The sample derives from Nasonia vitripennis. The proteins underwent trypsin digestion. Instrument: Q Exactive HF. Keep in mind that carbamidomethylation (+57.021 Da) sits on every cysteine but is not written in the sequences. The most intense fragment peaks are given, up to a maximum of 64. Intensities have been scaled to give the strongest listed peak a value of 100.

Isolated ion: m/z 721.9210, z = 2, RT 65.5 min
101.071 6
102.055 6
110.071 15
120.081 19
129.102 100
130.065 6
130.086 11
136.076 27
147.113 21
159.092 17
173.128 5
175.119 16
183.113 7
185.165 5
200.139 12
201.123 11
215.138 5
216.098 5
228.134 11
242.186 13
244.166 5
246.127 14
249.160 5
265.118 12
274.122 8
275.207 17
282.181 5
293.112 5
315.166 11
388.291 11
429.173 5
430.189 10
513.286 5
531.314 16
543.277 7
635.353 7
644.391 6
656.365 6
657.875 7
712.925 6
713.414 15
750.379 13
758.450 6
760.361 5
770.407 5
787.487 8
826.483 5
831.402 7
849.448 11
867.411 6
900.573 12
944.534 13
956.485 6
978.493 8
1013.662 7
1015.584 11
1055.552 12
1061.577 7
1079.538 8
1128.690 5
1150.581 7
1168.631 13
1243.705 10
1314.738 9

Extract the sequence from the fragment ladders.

The precursor has m/z 721.9210 and charge 2+, which gives a neutral mass of 1441.827 Da.

y series, C-terminal residue first, counted from water plus a proton (19.018):
y1 147.113: +128.095 = K
y2 275.207: +128.094 = K
y3 388.291: +113.084 = L/I
y 787.487: +399.196 = an unassigned stretch
y 900.573: +113.086 = L/I
y 1013.662: +113.089 = L/I
y 1128.690: +115.028 = D
y 1243.705: +115.015 = D
y 1314.738: +71.033 = A
Going from the last y ion to the whole peptide (MH+): 128.10 = K

The b series goes from the N-terminus, and its starting value is a proton (1.007):
b2 200.139: +199.132 = a gap (could be A + K, in either order)
b3 315.166: +115.027 = D
b4 430.189: +115.023 = D
b5 543.277: +113.088 = L/I
b6 656.365: +113.088 = L/I
b7 770.407: +114.042 = N
b8 956.485: +186.078 = W
b9 1055.552: +99.067 = V
b10 1168.631: +113.079 = L/I
Gap between the last b ion and the whole peptide (MH+, less water): 256.19 = possibly K + K

The spectrum matches KADDIINWVLKK, whose calculated mass is 1441.829 Da. The steps do not tell L from I, so the letters chosen there are not shown by the ladders.

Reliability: 0.99
Fragment matches: 129.102 -> y1-H2O | 130.086 -> y1-NH3 | 147.113 -> y1 | 159.092 -> immonium W | 183.113 -> b2-NH3 | 200.139 -> b2 | 275.207 -> y2 | 315.166 -> b3 | 388.291 -> y3 | 430.189 -> b4 | 543.277 -> b5 | 656.365 -> b6 | 657.875 -> y11 2+ | 712.925 -> prec-H2O 2+ | 713.414 -> prec-NH3 2+ | 770.407 -> b7 | 787.487 -> y6 | 900.573 -> y7 | 956.485 -> b8 | 1013.662 -> y8 | 1055.552 -> b9 | 1128.690 -> y9 | 1168.631 -> b10 | 1243.705 -> y10 | 1314.738 -> y11